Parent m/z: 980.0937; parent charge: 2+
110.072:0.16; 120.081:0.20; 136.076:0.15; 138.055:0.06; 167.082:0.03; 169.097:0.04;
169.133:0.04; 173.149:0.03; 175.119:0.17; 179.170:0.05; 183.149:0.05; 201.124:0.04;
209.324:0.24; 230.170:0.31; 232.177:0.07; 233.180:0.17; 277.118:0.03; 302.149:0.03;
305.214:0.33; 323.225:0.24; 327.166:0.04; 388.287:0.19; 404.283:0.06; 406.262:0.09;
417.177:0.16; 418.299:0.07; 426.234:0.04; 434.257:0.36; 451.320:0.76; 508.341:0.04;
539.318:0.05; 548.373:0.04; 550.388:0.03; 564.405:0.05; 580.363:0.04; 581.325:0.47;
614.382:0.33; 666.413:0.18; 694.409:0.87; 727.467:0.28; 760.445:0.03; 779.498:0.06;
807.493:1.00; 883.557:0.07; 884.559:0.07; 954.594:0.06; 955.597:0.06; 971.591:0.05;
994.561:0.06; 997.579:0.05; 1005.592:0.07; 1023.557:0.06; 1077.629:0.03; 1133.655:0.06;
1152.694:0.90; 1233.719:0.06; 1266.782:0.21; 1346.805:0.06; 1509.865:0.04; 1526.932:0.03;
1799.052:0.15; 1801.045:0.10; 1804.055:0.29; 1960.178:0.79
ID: [TMTpro]-EFILPTAGVLYK[TMTpro] 0.99
Modified residues: a TMTpro tag on the N-terminus and a TMTpro tag on K12
Chemical formula: C82[13C]14H153N15[15N]4O23
Monoisotopic mass: 1958.1738 Da
Error: -0.5 ppm
Protein's organism: Python bivittatus
Assignments: y1+ (451.320), y2+ (614.382), y3+ (727.467), y5+ (883.557), y6+ (954.594), y8+ (1152.694), b1+ (434.257), b2+ (581.325), b3+ (694.409), b4+ (807.493), b6+ (1005.592), b8+ (1133.655), a1+ (406.262), a3+ (666.413), a4+ (779.498), PTAG internal (327.166), PTAGV internal (426.234), PTAGVL internal (539.318), imm. F (120.081), imm. Y (136.076), intact tag (305.214), y5+ iso1 (884.559), y6+ iso1 (955.597)

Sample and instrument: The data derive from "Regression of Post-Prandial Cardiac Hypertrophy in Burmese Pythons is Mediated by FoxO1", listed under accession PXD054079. In terms of species, the sample is from Python bivittatus. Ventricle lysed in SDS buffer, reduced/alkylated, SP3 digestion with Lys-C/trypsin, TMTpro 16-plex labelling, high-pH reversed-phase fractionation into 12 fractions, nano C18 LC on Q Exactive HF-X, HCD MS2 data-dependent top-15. Experimental condition: material: heart ventricle tissue; mixed: pooled feeding timepoints (TMT multiplex). Proteolysis: trypsin. The measurements were made on Q Exactive HF-X. Charge deconvolution was applied to those fragments whose charge was readable.